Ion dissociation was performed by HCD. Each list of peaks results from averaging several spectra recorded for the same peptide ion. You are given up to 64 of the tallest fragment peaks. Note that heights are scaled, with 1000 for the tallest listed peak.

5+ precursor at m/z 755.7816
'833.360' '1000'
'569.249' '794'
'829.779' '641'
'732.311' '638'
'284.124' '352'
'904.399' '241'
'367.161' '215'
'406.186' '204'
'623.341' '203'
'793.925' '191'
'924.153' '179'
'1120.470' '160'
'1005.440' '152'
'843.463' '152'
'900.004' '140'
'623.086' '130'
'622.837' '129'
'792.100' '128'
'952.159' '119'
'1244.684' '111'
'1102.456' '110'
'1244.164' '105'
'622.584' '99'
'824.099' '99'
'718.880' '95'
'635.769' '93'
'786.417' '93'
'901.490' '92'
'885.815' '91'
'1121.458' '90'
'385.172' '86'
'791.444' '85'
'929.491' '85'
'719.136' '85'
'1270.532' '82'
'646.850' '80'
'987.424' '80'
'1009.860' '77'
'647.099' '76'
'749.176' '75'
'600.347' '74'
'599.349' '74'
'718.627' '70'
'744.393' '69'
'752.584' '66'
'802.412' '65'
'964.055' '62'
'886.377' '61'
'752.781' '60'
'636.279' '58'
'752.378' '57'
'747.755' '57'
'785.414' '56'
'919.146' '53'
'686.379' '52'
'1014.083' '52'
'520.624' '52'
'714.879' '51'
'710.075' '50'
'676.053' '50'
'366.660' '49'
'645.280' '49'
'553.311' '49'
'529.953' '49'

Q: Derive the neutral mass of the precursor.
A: Evaluating 5 × (m/z − 1.00728) gives 3773.872 Da.

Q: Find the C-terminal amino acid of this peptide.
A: Arginine [R].

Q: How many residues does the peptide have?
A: It contains 33 residues.

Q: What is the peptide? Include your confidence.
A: DRLTISKDTSKNQVVLKVTNMDPADTATYYC[Carbamidomethyl]AR
ID confidence: confident, 99%

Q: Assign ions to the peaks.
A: 833.360 [y6], 569.249 [y4], 829.779 [b22+++], 732.311 [y5], 284.124 [int DPA], 904.399 [y7], 406.186 [y3], 623.341 [b11++], 793.925 [b14++], 924.153 [b25+++], 1120.470 [y9], 1005.440 [y8], 843.463 [b15++], 900.004 [b16++], 1244.684 [b22++ isotope], 1102.456 [y9-H2O], 1244.164 [b22++], 635.769 [y11-H2O++], 885.815 [b24+++], 1121.458 [y9 isotope], 385.172 [int PADT], 791.444 [b21+++], 929.491 [b8], 1270.532 [y11-H2O], 987.424 [y8-H2O], 600.347 [b16+++], 599.349 [b5], 744.393 [b13++], 752.584 [parent-NH3^5 isotope], 964.055 [b17++], 886.377 [y7-H2O], 752.781 [parent-NH3^5 2nd isotope], 636.279 [y11-NH3++], 752.378 [parent-NH3^5], 747.755 [b20+++], 785.414 [b14-NH3++], 686.379 [b6], 676.053 [b18+++], 366.660 [y5++]

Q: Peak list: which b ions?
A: b5, b6, b8, b11, b13, b14, b15, b16, b17, b18, b20, b21, b22, b24 and b25.

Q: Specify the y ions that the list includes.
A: y3, y4, y5, y6, y7, y8 and y9.

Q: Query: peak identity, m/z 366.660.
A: The identity of the m/z 366.660 peak is y5++: the last 5 residues (YYCAR), charge 2+.